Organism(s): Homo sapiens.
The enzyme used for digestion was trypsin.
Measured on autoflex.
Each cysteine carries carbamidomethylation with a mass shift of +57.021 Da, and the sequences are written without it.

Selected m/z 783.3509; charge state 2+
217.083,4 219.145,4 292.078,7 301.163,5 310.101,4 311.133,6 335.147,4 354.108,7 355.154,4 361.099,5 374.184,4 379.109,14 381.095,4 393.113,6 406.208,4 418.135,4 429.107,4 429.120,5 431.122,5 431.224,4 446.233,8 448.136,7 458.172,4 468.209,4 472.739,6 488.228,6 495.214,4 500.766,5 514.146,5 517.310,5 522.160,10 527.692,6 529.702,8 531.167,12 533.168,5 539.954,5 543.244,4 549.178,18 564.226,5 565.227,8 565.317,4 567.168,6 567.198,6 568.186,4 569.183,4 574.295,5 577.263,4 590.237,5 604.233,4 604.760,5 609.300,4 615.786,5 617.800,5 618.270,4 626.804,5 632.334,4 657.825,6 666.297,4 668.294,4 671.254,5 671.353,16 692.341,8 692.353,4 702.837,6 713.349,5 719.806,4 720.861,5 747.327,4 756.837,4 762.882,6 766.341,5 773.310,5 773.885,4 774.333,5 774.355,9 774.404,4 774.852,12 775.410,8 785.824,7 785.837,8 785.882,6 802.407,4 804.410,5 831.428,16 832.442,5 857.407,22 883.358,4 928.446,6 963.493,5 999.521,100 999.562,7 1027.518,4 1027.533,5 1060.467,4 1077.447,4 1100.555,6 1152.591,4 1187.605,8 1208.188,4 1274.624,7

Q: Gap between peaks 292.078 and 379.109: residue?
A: The gap equals 87.031 and corresponds to serine (S), which has a residue mass of 87.032.

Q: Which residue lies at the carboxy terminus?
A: Arginine, symbol R.

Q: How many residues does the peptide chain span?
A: It has 15 residues.

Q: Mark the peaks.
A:
574.30  y5
774.40  y7 +SI
831.43  y8 +G
999.52  y10 +PA
1100.56  y11 +T
1187.61  y12 +S
1274.62  y13 +S
292.08  b2 +CM
379.11  b3 +S
567.20  b5 +ST
361.10  b3-H2O
448.14  b4-H2O
549.18  b5-H2O
774.36  precursor-H2O++
774.85  precursor-NH3++

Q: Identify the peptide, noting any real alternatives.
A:
1. CMSSTPAGSIEAQAR	firm

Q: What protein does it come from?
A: Inactive tyrosine-protein kinase 7 (PTK7, Q13308), residues 481 to 495.